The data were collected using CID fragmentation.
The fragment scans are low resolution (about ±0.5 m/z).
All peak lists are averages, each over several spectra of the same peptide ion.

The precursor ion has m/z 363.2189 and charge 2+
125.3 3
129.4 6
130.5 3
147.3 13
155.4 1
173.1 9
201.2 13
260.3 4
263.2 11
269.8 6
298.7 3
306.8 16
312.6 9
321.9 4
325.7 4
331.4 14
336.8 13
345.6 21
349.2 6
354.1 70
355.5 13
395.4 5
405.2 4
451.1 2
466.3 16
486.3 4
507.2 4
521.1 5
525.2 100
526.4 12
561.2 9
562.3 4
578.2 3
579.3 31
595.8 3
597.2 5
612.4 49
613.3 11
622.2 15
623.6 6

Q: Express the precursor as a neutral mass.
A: 724.423 Da = 2 × (m/z − 1.00728).

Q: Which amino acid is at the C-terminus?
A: K (lysine).

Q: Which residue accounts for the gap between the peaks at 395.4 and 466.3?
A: Taking the difference yields 70.9, in agreement with alanine (A), residue mass 71.0.

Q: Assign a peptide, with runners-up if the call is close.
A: LSGHALK (confidence 98%)

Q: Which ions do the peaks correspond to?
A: 147.3 [y1], 173.1 [a2], 201.2 [b2], 260.3 [y2], 263.2 [y5^2], 306.8 [y6^2], 331.4 [y3], 354.1 [precursor-H2O^2], 395.4 [b4], 466.3 [b5], 525.2 [y5], 579.3 [b6], 612.4 [y6], 613.3 [y6 isotope]

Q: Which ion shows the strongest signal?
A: The m/z 525.2 peak is y5, meaning the last 5 residues (GHALK), charge 1+.